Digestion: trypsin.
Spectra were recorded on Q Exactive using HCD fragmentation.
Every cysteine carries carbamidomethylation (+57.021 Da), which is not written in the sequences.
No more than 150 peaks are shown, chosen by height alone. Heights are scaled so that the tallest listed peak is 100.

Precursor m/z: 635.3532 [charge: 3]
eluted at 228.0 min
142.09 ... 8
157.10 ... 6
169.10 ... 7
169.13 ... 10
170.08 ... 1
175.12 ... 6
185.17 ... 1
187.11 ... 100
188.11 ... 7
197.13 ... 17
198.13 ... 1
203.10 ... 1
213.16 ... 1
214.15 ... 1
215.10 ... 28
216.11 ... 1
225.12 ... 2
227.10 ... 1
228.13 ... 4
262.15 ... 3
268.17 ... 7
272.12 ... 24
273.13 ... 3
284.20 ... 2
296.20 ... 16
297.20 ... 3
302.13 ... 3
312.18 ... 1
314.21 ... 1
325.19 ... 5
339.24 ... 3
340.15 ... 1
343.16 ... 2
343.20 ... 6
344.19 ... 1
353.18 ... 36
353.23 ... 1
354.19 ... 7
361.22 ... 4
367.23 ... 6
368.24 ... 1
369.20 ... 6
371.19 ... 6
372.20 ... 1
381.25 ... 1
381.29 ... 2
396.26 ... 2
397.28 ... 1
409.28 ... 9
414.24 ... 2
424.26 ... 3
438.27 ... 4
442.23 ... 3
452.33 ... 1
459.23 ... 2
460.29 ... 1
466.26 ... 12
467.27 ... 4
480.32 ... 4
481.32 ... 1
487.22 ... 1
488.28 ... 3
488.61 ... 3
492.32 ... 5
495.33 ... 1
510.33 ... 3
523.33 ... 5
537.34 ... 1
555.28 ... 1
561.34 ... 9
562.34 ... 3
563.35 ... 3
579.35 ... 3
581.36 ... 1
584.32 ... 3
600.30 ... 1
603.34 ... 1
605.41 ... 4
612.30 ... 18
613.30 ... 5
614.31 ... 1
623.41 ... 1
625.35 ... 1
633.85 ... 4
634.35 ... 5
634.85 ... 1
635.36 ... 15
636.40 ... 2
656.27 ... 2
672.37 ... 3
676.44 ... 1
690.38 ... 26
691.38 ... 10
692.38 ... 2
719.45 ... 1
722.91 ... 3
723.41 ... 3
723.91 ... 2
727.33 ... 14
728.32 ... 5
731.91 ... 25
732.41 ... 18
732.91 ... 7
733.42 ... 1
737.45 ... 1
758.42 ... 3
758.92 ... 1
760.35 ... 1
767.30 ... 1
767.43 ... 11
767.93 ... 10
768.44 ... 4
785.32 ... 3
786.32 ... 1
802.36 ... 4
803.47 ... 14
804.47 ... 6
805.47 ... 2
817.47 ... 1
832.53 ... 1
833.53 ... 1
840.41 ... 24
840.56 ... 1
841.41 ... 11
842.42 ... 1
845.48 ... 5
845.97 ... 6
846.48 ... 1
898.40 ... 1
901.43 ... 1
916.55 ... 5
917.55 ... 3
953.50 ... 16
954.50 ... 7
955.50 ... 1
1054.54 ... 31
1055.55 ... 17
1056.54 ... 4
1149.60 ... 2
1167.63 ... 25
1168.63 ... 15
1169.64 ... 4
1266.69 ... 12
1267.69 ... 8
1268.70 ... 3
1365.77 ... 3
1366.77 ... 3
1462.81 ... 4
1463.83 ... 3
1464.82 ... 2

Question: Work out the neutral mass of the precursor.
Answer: By the relation M = (m/z − 1.00728) × 3, M is 1903.038 Da.

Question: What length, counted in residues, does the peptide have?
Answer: The peptide has 18 residues.

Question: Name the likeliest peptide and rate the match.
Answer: DVGVAPVVLTILDGWGHR, probability 0.99

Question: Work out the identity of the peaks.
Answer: 157.10 internal VG | 169.10 internal AP | 169.13 internal PV-CO | 175.12 y1 | 185.17 internal VL-CO | 187.11 a2 | 188.11 a2 isotope | 197.13 internal PV | 198.13 internal PV isotope | 213.16 internal VL | 215.10 b2 | 216.11 b2 isotope | 228.13 internal GVA | 268.17 internal VAP | 272.12 b3 | 273.13 b3 isotope | 296.20 internal PVV | 297.20 internal PVV isotope | 312.18 y2 | 314.21 internal VLT | 325.19 internal GVAP | 343.20 a4 | 353.18 b4-H2O | 354.19 b4-H2O isotope | 367.23 internal VAPV | 368.24 internal VAPV isotope | 369.20 y3 | 371.19 b4 | 372.20 b4 isotope | 409.28 internal PVVL | 414.24 a5 | 442.23 b5 | 510.33 internal PVVLT | 555.28 y4 | 584.32 y10 2+ | 612.30 y5 | 613.30 y5 isotope | 614.31 y5 2nd isotope | 623.41 internal PVVLTI | 722.91 y13-H2O 2+ | 723.41 y13-H2O 2+ isotope | 723.91 y13-H2O 2+ 2nd isotope | 727.33 y6 | 728.32 y6 isotope | 731.91 y13 2+ | 732.41 y13 2+ isotope | 732.91 y13 2+ 2nd isotope | 733.42 y13 2+ 3rd isotope | 758.42 y14-H2O 2+ | 758.92 y14-H2O 2+ isotope | 767.43 y14 2+ | 767.93 y14 2+ isotope | 768.44 y14 2+ 2nd isotope | 840.41 y7 | 841.41 y7 isotope | 842.42 y7 2nd isotope | 845.48 y16 2+ | 953.50 y8 | 954.50 y8 isotope | 955.50 y8 2nd isotope | 1054.54 y9 | 1055.55 y9 isotope | 1056.54 y9 2nd isotope | 1167.63 y10 | 1168.63 y10 isotope | 1169.64 y10 2nd isotope | 1266.69 y11 | 1267.69 y11 isotope | 1268.70 y11 2nd isotope | 1365.77 y12 | 1366.77 y12 isotope | 1462.81 y13 | 1463.83 y13 isotope

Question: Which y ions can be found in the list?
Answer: y1, y2, y3, y4, y5, y6, y7, y8, y9, y10, y11, y12, y13, y14 and y16.

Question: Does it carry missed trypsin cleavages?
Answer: The peptide contains none.

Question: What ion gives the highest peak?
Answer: At m/z 187.11 the ion is a2, which denotes the first 2 residues (DV), charge 1+, minus CO.

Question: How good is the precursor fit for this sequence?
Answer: The m/z should be 635.3511 in theory, so the error is +3.2 ppm.